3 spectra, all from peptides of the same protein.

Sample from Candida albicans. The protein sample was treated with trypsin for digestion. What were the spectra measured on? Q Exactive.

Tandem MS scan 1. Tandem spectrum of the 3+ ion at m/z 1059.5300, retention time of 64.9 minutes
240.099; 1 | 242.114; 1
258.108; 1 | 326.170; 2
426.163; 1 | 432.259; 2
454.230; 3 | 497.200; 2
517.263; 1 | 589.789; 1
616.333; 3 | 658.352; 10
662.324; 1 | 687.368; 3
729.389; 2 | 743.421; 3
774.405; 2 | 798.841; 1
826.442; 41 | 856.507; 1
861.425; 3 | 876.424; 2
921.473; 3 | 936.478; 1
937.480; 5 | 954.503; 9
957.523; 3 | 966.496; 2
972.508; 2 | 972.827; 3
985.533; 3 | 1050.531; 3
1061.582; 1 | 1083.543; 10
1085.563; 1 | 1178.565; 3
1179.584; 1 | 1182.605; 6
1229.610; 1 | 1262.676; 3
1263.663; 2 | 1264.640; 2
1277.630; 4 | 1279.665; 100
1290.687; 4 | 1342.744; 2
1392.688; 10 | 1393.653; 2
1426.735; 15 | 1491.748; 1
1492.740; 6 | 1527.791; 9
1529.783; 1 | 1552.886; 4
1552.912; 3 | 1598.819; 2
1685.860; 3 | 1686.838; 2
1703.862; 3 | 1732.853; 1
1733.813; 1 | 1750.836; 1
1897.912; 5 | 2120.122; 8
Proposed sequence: TKASEVASFEQVDVSATFPVEQPAPESGLR [99%]
Assigned peaks:
240.099; 1 internal-EQ-H2O | 242.114; 1 none
258.108; 1 internal-EQ | 326.170; 2 internal-PVE
426.163; 1 none | 432.259; 2 y(4)+
454.230; 3 internal-PVEQ | 497.200; 2 none
517.263; 1 b(5)+ | 589.789; 1 b(11)++
616.333; 3 b(6)+ | 658.352; 10 y(6)+
662.324; 1 none | 687.368; 3 b(7)+
729.389; 2 y(7)+ | 743.421; 3 none
774.405; 2 b(8)+ | 798.841; 1 none
826.442; 41 y(8)+ | 856.507; 1 none
861.425; 3 none | 876.424; 2 none
921.473; 3 b(9)+ | 936.478; 1 y(9)-H2O+
937.480; 5 y(9)-NH3+ | 954.503; 9 y(9)+
957.523; 3 none | 966.496; 2 none
972.508; 2 none | 972.827; 3 none
985.533; 3 none | 1050.531; 3 none
1061.582; 1 none | 1083.543; 10 y(10)+
1085.563; 1 none | 1178.565; 3 b(11)+
1179.584; 1 none | 1182.605; 6 y(11)+
1229.610; 1 none | 1262.676; 3 none
1263.663; 2 none | 1264.640; 2 none
1277.630; 4 b(12)+ | 1279.665; 100 y(12)+
1290.687; 4 none | 1342.744; 2 none
1392.688; 10 b(13)+ | 1393.653; 2 none
1426.735; 15 y(13)+ | 1491.748; 1 b(14)+
1492.740; 6 b(29)-H2O++ | 1527.791; 9 y(14)+
1529.783; 1 y(29)-NH3++ | 1552.886; 4 none
1552.912; 3 none | 1598.819; 2 y(15)+
1685.860; 3 y(16)+ | 1686.838; 2 none
1703.862; 3 none | 1732.853; 1 b(17)-H2O+
1733.813; 1 b(17)-NH3+ | 1750.836; 1 b(17)+
1897.912; 5 b(18)+ | 2120.122; 8 none

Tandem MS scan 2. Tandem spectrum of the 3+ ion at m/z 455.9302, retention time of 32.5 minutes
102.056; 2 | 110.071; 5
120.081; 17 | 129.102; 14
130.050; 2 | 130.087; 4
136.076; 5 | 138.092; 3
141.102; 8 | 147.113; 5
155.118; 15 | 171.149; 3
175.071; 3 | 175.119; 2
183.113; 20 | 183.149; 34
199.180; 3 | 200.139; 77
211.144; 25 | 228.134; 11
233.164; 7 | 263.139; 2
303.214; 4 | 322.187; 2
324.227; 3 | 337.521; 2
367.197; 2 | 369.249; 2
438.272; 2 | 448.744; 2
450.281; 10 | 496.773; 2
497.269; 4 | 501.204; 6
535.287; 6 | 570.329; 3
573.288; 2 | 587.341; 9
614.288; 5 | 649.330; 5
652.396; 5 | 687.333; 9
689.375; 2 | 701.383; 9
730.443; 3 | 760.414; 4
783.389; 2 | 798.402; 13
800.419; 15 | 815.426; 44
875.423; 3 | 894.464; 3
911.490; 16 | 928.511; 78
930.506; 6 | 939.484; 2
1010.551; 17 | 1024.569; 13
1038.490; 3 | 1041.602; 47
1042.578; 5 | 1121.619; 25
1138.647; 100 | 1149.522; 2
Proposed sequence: NLPLLNNHFRK [99%]
Assigned peaks:
102.056; 2 none | 110.071; 5 immonium H
120.081; 17 immonium F | 129.102; 14 y(1)-H2O+
130.050; 2 none | 130.087; 4 y(1)-NH3+
136.076; 5 none | 138.092; 3 none
141.102; 8 none | 147.113; 5 y(1)+
155.118; 15 none | 171.149; 3 none
175.071; 3 none | 175.119; 2 none
183.113; 20 none | 183.149; 34 internal-LP-CO
199.180; 3 none | 200.139; 77 a(2)+
211.144; 25 internal-LP | 228.134; 11 b(2)+
233.164; 7 none | 263.139; 2 none
303.214; 4 y(2)+ | 322.187; 2 none
324.227; 3 internal-LPL | 337.521; 2 none
367.197; 2 none | 369.249; 2 none
438.272; 2 b(4)+ | 448.744; 2 none
450.281; 10 y(3)+ | 496.773; 2 none
497.269; 4 none | 501.204; 6 none
535.287; 6 none | 570.329; 3 none
573.288; 2 none | 587.341; 9 y(4)+
614.288; 5 none | 649.330; 5 none
652.396; 5 none | 687.333; 9 none
689.375; 2 internal-PLLNNH | 701.383; 9 y(5)+
730.443; 3 none | 760.414; 4 none
783.389; 2 none | 798.402; 13 y(6)-NH3+
800.419; 15 none | 815.426; 44 y(6)+
875.423; 3 none | 894.464; 3 none
911.490; 16 y(7)-NH3+ | 928.511; 78 y(7)+
930.506; 6 none | 939.484; 2 none
1010.551; 17 none | 1024.569; 13 y(8)-NH3+
1038.490; 3 none | 1041.602; 47 y(8)+
1042.578; 5 none | 1121.619; 25 y(9)-NH3+
1138.647; 100 y(9)+ | 1149.522; 2 none

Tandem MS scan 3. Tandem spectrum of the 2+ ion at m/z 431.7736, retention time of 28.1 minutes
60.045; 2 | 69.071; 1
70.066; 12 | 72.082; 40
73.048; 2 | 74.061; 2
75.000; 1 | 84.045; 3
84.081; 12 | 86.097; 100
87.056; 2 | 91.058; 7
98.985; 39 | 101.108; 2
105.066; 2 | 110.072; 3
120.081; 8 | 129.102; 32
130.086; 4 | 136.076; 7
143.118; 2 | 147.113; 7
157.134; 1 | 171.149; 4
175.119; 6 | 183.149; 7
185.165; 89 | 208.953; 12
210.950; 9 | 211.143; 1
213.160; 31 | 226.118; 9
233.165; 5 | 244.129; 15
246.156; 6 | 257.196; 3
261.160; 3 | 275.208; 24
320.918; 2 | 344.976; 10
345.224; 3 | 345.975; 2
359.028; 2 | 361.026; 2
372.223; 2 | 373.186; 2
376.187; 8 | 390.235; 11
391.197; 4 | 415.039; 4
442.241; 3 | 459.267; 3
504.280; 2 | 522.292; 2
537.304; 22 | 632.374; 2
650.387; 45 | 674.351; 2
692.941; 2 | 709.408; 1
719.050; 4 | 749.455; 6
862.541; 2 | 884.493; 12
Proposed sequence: LVIFDKK [99%]
Assigned peaks:
60.045; 2 none | 69.071; 1 none
70.066; 12 none | 72.082; 40 immonium V
73.048; 2 none | 74.061; 2 none
75.000; 1 none | 84.045; 3 none
84.081; 12 immonium K-NH3 | 86.097; 100 immonium L/I
87.056; 2 none | 91.058; 7 none
98.985; 39 none | 101.108; 2 immonium K
105.066; 2 none | 110.072; 3 none
120.081; 8 immonium F | 129.102; 32 y(1)-H2O+
130.086; 4 y(1)-NH3+ | 136.076; 7 none
143.118; 2 none | 147.113; 7 y(1)+
157.134; 1 none | 171.149; 4 none
175.119; 6 none | 183.149; 7 none
185.165; 89 a(2)+ | 208.953; 12 none
210.950; 9 none | 211.143; 1 none
213.160; 31 b(2)+ | 226.118; 9 none
233.165; 5 internal-IF-CO | 244.129; 15 internal-DK
246.156; 6 none | 257.196; 3 y(2)-H2O+
261.160; 3 internal-IF | 275.208; 24 y(2)+
320.918; 2 none | 344.976; 10 none
345.224; 3 none | 345.975; 2 none
359.028; 2 none | 361.026; 2 none
372.223; 2 y(3)-H2O+ | 373.186; 2 none
376.187; 8 internal-IFD | 390.235; 11 y(3)+
391.197; 4 internal-FDK | 415.039; 4 none
442.241; 3 none | 459.267; 3 none
504.280; 2 internal-IFDK | 522.292; 2 none
537.304; 22 y(4)+ | 632.374; 2 y(5)-H2O+
650.387; 45 y(5)+ | 674.351; 2 none
692.941; 2 none | 709.408; 1 none
719.050; 4 none | 749.455; 6 y(6)+
862.541; 2 parent+ | 884.493; 12 none

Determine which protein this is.
Large ribosomal subunit protein eL13 (RPL13, O59931).

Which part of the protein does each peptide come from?
NLPLLNNHFRK (6-16), LVIFDKK (123-129), TKASEVASFEQVDVSATFPVEQPAPESGLR (130-159).

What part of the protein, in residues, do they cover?
Residues covered: 48; residues in the protein: 202; coverage: 24%.